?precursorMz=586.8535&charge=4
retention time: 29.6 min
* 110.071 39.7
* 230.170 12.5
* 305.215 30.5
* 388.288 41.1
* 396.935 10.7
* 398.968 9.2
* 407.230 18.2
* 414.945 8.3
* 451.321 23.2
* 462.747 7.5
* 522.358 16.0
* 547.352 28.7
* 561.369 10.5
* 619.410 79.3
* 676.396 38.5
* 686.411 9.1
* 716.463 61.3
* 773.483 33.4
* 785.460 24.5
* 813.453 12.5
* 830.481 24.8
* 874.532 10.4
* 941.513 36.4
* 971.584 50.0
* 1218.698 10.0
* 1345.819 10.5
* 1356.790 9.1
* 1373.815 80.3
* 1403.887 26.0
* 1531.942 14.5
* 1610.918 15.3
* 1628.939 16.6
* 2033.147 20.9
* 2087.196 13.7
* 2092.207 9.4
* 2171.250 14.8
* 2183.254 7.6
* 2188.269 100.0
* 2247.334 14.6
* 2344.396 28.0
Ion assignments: 451.321 [y1 +K[TMTpro]], 522.358 [y2 +A], 619.410 [y3 +P], 716.463 [y4 +P], 773.483 [y5 +G], 874.532 [y6 +T], 971.584 [y7 +P], 1403.887 [y8 +K[TMTpro]], 1531.942 [y9 +Q], 547.352 [b2 +NK[TMTpro]], 676.396 [b3 +E], 813.453 [b4 +H], 407.230 [b4²⁺], 941.513 [b5 +Q], 1373.815 [b6 +K[TMTpro]], 1628.939 [b9 +PTG], 462.747 [b5-NH3²⁺], 1356.790 [b6-NH3], 1610.918 [b9-H2O], 785.460 [a4], 1345.819 [a6], 2344.396 [precursor], 561.369 [internal QK[TMTpro]], 110.071 [imm(H)], 305.215 [whole tag]
Potential peptides:
1. NK[TMTpro]EHQK[TMTpro]PTGPPAK[TMTpro], 99%
Formula: C86[13C]21H177N23[15N]6O28 | Monoisotopic mass: 2343.3844 Da | Mass error: +0.2 ppm | Explained intensity: 70% | Bond coverage: 11 of 12

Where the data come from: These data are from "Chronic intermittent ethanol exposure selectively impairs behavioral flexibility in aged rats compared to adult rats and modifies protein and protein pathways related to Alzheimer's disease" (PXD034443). The sample is from Rattus norvegicus. Digestion protease: trypsin. Measurements were performed with Q Exactive HF as the instrument.